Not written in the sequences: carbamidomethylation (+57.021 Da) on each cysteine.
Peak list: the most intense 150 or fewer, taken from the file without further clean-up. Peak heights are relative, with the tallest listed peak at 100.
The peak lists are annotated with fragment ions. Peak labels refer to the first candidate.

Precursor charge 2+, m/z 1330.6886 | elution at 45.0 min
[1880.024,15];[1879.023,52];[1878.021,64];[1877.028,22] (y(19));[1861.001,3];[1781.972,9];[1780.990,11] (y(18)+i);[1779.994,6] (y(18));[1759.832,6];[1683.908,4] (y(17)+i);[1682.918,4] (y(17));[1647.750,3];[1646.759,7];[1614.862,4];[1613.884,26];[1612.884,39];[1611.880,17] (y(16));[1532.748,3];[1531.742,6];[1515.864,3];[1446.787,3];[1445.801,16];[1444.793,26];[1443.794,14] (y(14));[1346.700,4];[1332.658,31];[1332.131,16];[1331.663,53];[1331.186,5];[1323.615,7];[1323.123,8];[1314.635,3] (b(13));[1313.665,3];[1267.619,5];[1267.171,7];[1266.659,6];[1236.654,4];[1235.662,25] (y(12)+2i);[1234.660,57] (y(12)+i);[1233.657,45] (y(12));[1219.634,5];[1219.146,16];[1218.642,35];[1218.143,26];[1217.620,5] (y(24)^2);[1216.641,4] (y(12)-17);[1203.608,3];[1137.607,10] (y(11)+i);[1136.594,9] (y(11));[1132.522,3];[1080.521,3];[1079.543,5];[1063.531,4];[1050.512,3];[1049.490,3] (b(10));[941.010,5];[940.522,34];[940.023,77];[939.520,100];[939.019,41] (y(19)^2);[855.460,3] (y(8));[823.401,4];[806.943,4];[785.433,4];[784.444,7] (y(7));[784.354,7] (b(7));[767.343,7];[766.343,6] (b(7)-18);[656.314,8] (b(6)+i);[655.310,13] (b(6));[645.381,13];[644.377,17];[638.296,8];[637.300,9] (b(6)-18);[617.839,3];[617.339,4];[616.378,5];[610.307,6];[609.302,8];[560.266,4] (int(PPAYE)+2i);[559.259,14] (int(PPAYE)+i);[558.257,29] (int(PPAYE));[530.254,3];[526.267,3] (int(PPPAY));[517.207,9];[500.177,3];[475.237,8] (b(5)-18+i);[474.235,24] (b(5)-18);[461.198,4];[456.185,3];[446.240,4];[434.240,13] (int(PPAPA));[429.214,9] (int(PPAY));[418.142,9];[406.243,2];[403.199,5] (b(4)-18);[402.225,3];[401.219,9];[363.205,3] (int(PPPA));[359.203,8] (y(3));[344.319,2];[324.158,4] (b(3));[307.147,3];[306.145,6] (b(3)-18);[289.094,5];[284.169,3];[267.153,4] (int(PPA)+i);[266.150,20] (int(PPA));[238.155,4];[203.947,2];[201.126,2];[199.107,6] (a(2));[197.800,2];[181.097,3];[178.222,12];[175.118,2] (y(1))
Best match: EPPPAYEPPAPAPLPPPSAPSLQPSR
Assignment confidence: very strong
PTMs: none
Molecular formula: C123H186N30O36
Error: -0.7 ppm
Backbone bonds with an ion: 15 of 25
From protein: Secretory carrier-associated membrane protein 3 (SCAMP3, O14828)
Residues the ladder does not order: E1-P2, P4-Y6, P11-A12, P16-S18, P20-Q23, P24-S25

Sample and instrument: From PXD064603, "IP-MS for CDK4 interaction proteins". This sample is of Homo sapiens origin. Recorded for this sample: strain: HEK-293T; material: cells; genotype: Flag-CDK4 overexpression; treatment: anti-Flag immunoprecipitation; time: 48 h after transfection; extract: Flag M2-agarose pull-down, SDS-PAGE. Protein cleavage by trypsin. The measurements used Orbitrap Fusion Lumos as the mass spectrometer and HCD for fragmentation.